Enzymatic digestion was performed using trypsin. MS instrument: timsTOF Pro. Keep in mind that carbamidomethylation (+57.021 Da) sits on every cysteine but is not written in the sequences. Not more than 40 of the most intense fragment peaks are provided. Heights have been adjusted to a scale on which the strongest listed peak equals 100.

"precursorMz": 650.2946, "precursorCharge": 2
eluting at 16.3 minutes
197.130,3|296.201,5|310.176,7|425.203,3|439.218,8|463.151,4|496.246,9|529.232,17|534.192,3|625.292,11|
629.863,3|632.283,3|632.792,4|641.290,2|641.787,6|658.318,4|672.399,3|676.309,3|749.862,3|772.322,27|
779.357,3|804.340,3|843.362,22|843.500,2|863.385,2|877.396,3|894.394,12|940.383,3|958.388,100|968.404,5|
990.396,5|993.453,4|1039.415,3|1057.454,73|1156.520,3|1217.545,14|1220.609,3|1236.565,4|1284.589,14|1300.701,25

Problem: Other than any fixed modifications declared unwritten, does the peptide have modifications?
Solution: Yes. On the peptide: oxidation on M6 and deamidation on N9.

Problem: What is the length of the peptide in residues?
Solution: The peptide is 11 residues long.

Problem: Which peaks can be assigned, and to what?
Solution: 310.176 y_2 | 425.203 y_3 | 496.246 y_4 | 625.292 y_5 | 772.322 y_6 | 843.362 y_7 | 958.388 y_8 | 1057.454 y_9 | 529.232 y_9^2 | 804.340 b_7 | 990.396 b_9 | 779.357 y_7-CH4SO | 894.394 y_8-CH4SO | 940.383 y_8-H2O | 993.453 y_9-CH4SO | 439.218 b_4-H2O | 641.290 p-H2O^2 | 641.787 p-NH3^2 | 463.151 int DAM[Oxidation]E

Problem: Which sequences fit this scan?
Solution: ELVDAM[Oxidation]EAN[Deamidated]YK (very high, 99%)

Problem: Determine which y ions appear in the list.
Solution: y2, y3, y4, y5, y6, y7, y8 and y9.

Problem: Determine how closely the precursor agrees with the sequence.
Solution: A theoretical m/z of 650.2923 puts the error at +3.5 ppm.

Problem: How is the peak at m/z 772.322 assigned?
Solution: The ion y_6 accounts for m/z 772.322: the last 6 residues (MEANYK), charge 1+.